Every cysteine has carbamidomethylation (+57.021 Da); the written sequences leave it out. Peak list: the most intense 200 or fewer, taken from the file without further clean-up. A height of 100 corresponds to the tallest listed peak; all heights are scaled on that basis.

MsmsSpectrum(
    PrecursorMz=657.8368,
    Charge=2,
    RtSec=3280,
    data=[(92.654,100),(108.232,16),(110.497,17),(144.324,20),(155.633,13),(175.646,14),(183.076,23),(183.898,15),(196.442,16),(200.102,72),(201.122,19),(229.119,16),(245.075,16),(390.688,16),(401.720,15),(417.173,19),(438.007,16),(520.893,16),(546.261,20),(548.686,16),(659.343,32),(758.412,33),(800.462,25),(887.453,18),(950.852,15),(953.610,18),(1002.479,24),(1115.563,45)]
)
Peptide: AQIDEVLQNER
Estimated confidence: almost certain
Modified residues: none
From protein: Coiled-coil domain containing 124 (CCDC124, A0A671UEC0)
Position in protein: 98-108
Species: Sparus aurata
Precursor neutral mass: 1313.659 Da
Marked peaks:
y4 546.261
y6 758.412
y7 887.453
y8 1002.479
y9 1115.563
b2 200.102
b2-17 183.076

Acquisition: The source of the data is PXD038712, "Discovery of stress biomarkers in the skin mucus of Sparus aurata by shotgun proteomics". Sample species: Sparus aurata. The sample: material: skin mucus; treatment: hypoxia. Protease used: trypsin. MS instrument: Q Exactive.